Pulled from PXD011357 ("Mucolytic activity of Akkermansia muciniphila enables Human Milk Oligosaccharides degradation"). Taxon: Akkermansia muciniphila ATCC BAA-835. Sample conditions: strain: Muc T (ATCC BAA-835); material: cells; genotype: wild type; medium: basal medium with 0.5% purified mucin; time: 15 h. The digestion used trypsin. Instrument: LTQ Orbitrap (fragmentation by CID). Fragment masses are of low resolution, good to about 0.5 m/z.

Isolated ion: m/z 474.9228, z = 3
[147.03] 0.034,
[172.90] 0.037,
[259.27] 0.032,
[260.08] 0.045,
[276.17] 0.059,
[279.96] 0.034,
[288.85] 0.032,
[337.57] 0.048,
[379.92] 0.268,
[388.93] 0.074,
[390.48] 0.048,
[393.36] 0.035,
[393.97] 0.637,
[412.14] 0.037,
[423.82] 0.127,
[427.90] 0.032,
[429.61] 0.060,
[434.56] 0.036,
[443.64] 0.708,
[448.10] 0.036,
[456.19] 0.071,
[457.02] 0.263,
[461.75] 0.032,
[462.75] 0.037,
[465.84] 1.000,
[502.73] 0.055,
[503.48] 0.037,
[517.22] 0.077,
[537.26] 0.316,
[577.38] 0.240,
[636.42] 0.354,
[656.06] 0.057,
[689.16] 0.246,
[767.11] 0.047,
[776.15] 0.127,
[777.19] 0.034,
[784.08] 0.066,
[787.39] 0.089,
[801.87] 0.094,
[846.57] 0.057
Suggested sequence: RATTM[Oxidation]PLVFQSR
Chance of being right: 90%
Other candidates: none
Modified residues: oxidation on M5; Calculated mass: 1421.7449 Da; Precursor mass error: +1.2 ppm; Bond coverage: 3 of 11; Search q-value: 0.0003; Protein: Phosphoenolpyruvate carboxykinase [GTP] (pckG, B2URF0); Residues: 425-436; Organism: Akkermansia muciniphila; Neutral mass: 1421.747 Da; Order taken from the database: R1-M5, P6-L7, F9-R12
Fragment matches:
- 537.26: y4
- 636.42: y5 +V
- 846.57: y7 +PL
- 423.82: y7^2+
- 577.38: b5
- 787.39: b7 +PL
- 393.97: b7^2+
- 443.64: b8^2+ +V